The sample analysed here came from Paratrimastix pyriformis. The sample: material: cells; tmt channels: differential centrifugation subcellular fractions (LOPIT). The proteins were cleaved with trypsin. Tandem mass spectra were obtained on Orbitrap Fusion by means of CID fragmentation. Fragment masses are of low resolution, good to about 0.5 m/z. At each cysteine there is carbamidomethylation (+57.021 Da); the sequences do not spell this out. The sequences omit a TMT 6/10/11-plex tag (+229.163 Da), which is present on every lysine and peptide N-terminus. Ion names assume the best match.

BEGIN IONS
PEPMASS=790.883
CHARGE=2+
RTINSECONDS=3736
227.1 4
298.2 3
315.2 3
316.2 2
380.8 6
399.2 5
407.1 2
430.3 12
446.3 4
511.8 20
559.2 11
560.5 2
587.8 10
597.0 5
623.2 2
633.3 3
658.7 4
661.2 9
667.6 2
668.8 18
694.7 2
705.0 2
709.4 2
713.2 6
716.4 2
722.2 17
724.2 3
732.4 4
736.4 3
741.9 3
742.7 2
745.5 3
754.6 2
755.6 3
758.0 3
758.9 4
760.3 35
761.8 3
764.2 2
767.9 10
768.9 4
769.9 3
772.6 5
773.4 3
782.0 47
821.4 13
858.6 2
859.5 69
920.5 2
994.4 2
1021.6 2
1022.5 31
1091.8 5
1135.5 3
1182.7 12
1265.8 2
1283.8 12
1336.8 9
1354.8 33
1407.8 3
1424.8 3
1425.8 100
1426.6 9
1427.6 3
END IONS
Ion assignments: y2 (227.1) | y3 (298.2) | y4 (399.2) | b2 (446.3) | y5 (559.2) | b3 (560.5) | a4 (633.3) | b4 (661.2) | y6 (722.2) | a5 (732.4) | b5 (760.3) | precursor-H2O²⁺ (782.0) | y7 (821.4) | b6 (859.5) | y8 (920.5) | y9 (1021.6) | b7 (1022.5) | y10 (1135.5) | b8 (1182.7) | b9-H2O (1265.8) | b9 (1283.8) | b10-H2O (1336.8) | b10 (1354.8) | b11-H2O (1407.8) | b11 (1425.8) | b11 13C (1426.6)
Top candidate: SENTVVYCTAAH
Match probability: 99%
Calculated monoisotopic mass: 1579.7503 Da
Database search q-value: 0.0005
Protein match: ADP-ribosylation/crystallin J1 (PAPYR_6986, A0ABQ8UE06)
Residues: 72-83
Taxon: Paratrimastix pyriformis
Observed mass: 1579.751 Da
Cleavage: one end was not made by the enzyme